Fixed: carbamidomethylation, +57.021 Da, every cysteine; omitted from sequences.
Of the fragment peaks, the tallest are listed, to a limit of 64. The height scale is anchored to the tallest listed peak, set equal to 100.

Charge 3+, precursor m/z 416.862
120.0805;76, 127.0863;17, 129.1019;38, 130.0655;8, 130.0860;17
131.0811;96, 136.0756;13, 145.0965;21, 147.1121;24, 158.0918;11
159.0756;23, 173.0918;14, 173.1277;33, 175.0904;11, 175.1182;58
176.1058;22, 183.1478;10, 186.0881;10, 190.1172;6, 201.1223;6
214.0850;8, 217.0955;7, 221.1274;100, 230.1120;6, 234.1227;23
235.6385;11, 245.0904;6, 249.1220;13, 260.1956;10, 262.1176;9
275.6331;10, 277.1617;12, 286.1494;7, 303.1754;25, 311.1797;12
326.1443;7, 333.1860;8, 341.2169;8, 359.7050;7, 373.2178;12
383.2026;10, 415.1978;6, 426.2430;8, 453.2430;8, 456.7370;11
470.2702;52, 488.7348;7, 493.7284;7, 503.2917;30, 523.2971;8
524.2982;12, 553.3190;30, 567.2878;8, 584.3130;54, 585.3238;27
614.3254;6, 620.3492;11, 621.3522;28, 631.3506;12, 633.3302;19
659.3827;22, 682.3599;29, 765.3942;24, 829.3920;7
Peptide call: SANFM(ox)EHIQR
Confidence: high
Backbone bonds with an ion: 7 of 9
Source protein: E3 ubiquitin-protein ligase RNF114 (Rnf114, Q9ET26)
Position in protein: 189-198
Precursor neutral mass: 1247.564 Da
Order taken from the database: S1-A2, H7-I8
Peaks accounted for:
mz,ion
131.08,a2
120.08,imm. F
175.12,y1
553.32,y4
682.36,y5
303.18,y2
765.39,y6-CH4SO
159.08,b2
277.16,y4++
158.09,y1-NH3
456.74,y7-CH4SO++
383.20,y6-CH4SO++
286.15,y2-NH3
829.39,y6
488.73,y7++
415.20,y6++

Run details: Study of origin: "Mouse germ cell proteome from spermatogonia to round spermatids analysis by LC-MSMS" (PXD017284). Species of origin: Mus musculus. The sample: material: male germ cells; fraction: fraction 3. Proteins were cut into peptides with trypsin. The mass spectrometer used was Q Exactive HF, with HCD as the fragmentation method.